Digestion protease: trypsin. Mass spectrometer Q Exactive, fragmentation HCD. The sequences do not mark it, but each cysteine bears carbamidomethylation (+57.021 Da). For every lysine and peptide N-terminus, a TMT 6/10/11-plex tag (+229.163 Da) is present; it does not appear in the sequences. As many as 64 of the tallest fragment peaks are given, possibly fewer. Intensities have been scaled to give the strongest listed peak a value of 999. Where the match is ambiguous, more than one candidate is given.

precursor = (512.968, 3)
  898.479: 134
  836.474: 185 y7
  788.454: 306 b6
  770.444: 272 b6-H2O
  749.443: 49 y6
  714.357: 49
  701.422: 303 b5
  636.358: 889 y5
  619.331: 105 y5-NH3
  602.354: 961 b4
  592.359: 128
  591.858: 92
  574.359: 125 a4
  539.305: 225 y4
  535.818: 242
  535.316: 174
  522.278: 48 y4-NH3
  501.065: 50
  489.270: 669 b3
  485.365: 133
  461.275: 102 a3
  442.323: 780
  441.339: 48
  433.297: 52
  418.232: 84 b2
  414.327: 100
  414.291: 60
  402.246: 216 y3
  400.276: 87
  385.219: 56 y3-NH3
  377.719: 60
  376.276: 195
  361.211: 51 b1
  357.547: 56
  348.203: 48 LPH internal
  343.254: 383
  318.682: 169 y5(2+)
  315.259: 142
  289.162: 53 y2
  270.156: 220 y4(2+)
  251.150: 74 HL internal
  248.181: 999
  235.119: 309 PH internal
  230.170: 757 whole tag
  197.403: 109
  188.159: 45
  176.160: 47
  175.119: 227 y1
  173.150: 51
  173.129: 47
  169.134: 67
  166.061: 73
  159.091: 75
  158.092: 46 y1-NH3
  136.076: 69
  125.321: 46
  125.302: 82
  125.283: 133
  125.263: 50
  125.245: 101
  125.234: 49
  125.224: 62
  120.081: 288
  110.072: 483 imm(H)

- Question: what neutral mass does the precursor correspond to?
  First m/z − 1.00728, then × 3: 1535.882 Da.

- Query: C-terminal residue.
  It is arginine (R).

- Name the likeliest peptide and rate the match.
  MGALVSLPHLNR (confidence 99%)

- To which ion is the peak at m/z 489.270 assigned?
  m/z: 489.270 | Ion: b3 | Description: the first 3 residues (MGA), charge 1+

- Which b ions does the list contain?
  b1, b2, b3, b4, b5 and b6.